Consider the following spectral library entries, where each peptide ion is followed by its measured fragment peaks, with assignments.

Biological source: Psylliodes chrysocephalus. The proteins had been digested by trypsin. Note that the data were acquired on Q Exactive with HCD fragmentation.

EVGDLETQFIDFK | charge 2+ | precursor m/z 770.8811
120.081   15.8 [immonium F]
129.102   25.9 [y1-18]
130.087   10.3 [y1-17]
131.118   22.7
136.076   14.2
147.113   18.1 [y1]
175.119   9.1
183.113   38.0
201.123   100.0 [a2]
211.108   28.2 [b2-18]
214.155   8.6
225.123   16.7
229.118   23.4 [b2]
240.134   9.4
242.150   51.1
243.130   10.9
246.156   43.3
272.124   9.2 [internal VGD]
294.181   38.8 [y2]
337.150   16.5
355.159   9.0
383.156   55.1 [b4-18]
409.209   33.3 [y3]
496.239   10.7 [b5-18]
522.292   15.6 [y4]
631.257   9.4
669.362   20.5 [y5]
719.358   11.6
797.421   9.3 [y6]
866.424   10.0
898.466   40.9 [y7]
977.946   13.0
981.451   9.1
1027.510   32.4 [y8]
1034.490   22.0
1140.595   14.3 [y9]
1195.550   13.7
1196.539   18.1
1312.642   30.2 [y11]
1324.640   15.2
Match confidence: 99%

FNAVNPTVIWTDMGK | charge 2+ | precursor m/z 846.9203
120.081   37.7 [immonium F]
129.102   8.9 [y1-18]
143.118   49.2 [internal AV-28]
171.113   7.8 [internal AV]
175.119   9.1
185.129   7.7
214.155   40.6
217.098   12.8
219.149   7.3
242.150   44.6
262.119   85.4 [b2]
268.165   28.3
285.156   15.0 [internal NAV]
286.178   15.3
333.155   100.0 [b3]
335.175   10.2 [y3]
367.235   9.3
387.202   16.2
389.218   18.4
404.231   12.0 [a4]
432.225   11.7 [b4]
447.198   7.0
450.202   9.1 [y4]
551.249   16.0 [y5]
654.820   10.2
737.330   30.7 [y6]
850.413   23.2 [y7]
917.507   7.2
949.480   6.9 [y8]
1076.499   9.6
1147.582   53.8 [y10]
1204.538   10.1
1205.536   21.0
1261.625   32.5 [y11]
1304.605   16.5
1307.630   8.5
1308.634   26.9
1360.683   7.9 [y12]
1451.670   33.2
1522.717   8.1
Match confidence: 90%